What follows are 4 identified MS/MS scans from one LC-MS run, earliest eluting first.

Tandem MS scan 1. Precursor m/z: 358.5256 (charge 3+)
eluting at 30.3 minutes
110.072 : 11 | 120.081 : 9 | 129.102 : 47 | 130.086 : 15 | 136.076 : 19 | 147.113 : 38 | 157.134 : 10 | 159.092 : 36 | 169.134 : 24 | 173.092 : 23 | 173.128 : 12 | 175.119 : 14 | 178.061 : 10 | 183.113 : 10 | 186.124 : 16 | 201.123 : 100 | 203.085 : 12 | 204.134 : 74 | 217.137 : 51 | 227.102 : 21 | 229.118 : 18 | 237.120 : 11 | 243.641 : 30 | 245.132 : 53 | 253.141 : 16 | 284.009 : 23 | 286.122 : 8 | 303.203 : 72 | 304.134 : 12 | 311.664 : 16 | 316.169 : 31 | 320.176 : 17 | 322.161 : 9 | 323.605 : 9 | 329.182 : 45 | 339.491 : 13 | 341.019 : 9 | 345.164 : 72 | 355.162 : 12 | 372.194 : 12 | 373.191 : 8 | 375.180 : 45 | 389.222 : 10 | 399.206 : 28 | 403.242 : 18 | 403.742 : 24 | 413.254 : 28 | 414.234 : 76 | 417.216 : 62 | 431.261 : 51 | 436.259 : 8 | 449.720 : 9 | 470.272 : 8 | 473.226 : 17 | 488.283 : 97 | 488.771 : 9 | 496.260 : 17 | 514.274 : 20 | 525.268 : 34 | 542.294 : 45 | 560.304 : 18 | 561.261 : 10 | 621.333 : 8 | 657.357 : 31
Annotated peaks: 414.234 = y4-NH3+, 204.134 = y2+, 303.203 = y3+, 417.216 = b4+, 245.132 = b2+, 431.261 = y4+, 217.137 = a2+, 129.102 = y1-H2O+, 542.294 = y5-H2O+, 329.182 = y6++, 147.113 = y1+, 657.357 = y6+, 316.169 = b3+, 399.206 = b4-H2O+, 413.254 = y4-H2O+, 173.092 = AT internal, 227.102 = PE internal, 514.274 = b5+, 560.304 = y5+, 320.176 = y6-H2O++, 496.260 = b5-H2O+, 186.124 = y2-H2O+, 130.086 = y1-NH3+, 355.162 = PEQ internal, 203.085 = MA internal, 304.134 = MAT internal, 389.222 = a4+, 286.122 = MAT-H2O internal
Proposed peptides:
1. IMATPEQVGK, confident

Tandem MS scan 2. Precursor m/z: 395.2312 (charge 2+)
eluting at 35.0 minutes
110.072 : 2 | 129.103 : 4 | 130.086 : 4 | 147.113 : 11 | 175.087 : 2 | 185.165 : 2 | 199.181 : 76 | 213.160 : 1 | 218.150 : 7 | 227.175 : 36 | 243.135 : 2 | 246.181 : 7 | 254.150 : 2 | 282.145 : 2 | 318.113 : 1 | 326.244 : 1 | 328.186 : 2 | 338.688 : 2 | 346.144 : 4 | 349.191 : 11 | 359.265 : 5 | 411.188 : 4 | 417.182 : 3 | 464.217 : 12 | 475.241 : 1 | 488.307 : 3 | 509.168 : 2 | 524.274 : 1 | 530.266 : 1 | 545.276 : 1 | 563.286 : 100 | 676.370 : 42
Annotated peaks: 563.286 = y5+, 199.181 = a2+, 676.370 = y6+, 227.175 = b2+, 464.217 = y4+, 349.191 = y3+, 147.113 = y1+, 218.150 = y2+, 130.086 = y1-NH3+, 129.103 = y1-H2O+, 346.144 = VDM internal, 417.182 = VDMA internal, 282.145 = y5++, 328.186 = LVD internal, 338.688 = y6++, 185.165 = LV-CO internal, 326.244 = b3+, 545.276 = y5-H2O+, 318.113 = DMA internal, 213.160 = LV internal
Proposed peptides:
1. ILVDMAK, confident

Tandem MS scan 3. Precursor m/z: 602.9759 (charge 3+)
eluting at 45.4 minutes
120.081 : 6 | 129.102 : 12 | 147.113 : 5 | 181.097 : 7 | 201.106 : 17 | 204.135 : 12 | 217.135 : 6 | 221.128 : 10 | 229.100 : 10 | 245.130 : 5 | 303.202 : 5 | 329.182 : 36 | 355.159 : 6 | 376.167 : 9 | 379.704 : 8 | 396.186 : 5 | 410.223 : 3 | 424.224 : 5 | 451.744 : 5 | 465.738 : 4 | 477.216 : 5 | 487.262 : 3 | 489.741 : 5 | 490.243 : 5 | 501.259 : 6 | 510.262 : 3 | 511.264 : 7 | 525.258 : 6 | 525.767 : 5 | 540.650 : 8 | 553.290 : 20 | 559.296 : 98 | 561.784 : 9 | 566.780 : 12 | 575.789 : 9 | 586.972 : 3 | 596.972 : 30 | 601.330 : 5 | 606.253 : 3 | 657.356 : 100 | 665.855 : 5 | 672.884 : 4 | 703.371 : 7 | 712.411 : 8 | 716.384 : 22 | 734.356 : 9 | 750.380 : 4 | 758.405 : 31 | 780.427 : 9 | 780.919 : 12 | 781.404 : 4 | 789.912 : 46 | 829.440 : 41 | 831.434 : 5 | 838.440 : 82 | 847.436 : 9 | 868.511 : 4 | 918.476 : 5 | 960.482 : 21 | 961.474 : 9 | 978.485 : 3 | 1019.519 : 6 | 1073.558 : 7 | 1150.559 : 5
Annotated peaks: 657.356 = y6+, 559.296 = y15+++, 838.440 = y15++, 789.912 = y14++, 829.440 = y8+, 329.182 = y6++, 758.405 = y7+, 596.972 = p-H2O+++, 716.384 = y13++, 960.482 = y9+, 201.106 = a2+, 129.102 = y1-H2O+, 566.780 = b10-H2O++, 780.919 = y14-H2O++, 204.135 = y2+, 229.100 = b2+, 847.436 = b7+, 575.789 = b10++, 376.167 = b3+, 734.356 = b6+, 379.704 = y7++, 1073.558 = y10+, 355.159 = PEQ internal, 217.135 = PF-CO internal, 525.258 = b9++, 120.081 = imm. F, 601.330 = y11++, 303.202 = y3+, 245.130 = PF internal, 477.216 = b4+, 490.243 = b8++ iso1, 665.855 = y12++, 147.113 = y1+, 1150.559 = b10+, 489.741 = b8++, 424.224 = b7++, 781.404 = y14-NH3++, 606.253 = b5+, 978.485 = b8+
Proposed peptides:
1. MPFTEKIMATPEQVGK, confident

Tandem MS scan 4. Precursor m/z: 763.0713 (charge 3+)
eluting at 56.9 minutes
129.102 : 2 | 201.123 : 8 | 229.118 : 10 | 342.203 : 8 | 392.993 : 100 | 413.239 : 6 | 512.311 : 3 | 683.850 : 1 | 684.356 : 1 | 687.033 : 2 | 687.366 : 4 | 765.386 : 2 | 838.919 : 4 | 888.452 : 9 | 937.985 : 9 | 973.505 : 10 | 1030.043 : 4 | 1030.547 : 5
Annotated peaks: 229.118 = b2+, 973.505 = y17++, 937.985 = y16++, 888.452 = y15++, 201.123 = a2+, 342.203 = b3+, 413.239 = b4+, 1030.547 = y18++ iso1, 838.919 = y14++, 1030.043 = y18++, 687.366 = y18+++ iso1, 512.311 = b5+, 687.033 = y18+++, 765.386 = y13++, 129.102 = y1-H2O+, 684.356 = y12++ iso1, 683.850 = y12++
Proposed peptides:
1. DLLAVVFYGTEKDKNSVNFK, probable

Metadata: The sample material stems from Homo sapiens. The proteins had been digested by trypsin. Fragmentation mode: HCD.